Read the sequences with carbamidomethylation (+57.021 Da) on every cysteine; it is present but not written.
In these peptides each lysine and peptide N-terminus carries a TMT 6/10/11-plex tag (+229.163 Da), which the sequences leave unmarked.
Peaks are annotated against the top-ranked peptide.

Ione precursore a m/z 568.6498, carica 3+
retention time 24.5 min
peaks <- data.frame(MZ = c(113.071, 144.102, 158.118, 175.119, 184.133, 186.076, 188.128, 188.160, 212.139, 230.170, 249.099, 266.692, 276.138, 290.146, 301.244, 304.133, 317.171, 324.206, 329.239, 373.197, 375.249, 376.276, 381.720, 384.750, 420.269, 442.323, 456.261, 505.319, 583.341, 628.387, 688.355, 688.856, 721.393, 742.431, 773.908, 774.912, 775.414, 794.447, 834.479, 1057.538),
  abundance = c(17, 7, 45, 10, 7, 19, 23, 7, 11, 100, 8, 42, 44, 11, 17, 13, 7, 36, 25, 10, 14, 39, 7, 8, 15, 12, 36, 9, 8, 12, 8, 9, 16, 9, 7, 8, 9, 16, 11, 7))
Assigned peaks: cleaved tag at 230.170; y2++ at 266.692; a1 at 301.244; y3++ at 324.206; b1 at 329.239; y1 at 376.276; y4++ at 381.720; b2 at 442.323; b4 at 628.387; y10++ at 688.355; y10++ isotope at 688.856; b5 at 742.431; b8 at 1057.538
Best hit: VIGENAEDDRK
ID confidence: 99%
PTMs: only the fixed ones
Formula: C66[13C]8H124N18[15N]2O25
Monoisotopic mass: 1702.9256 Da
Precursor mass error: +1.2 ppm
Bond coverage: 8 of 10
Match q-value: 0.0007
Precursor neutral mass: 1702.928 Da
Order not fixed by the main ion series: G3-E4, A6-E7

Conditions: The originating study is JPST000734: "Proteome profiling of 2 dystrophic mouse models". This one is from Mus musculus. Sample conditions: strain: C57BL/6 background; material: tibialis anterior muscle; health: mixed: healthy and Duchenne muscular dystrophy models; multiplexed genotypes: wild type, mdx, mdx52 (3 mice each); fraction: IEF fraction 39. The protein sample was treated with trypsin for digestion. Measured on Q Exactive (HCD).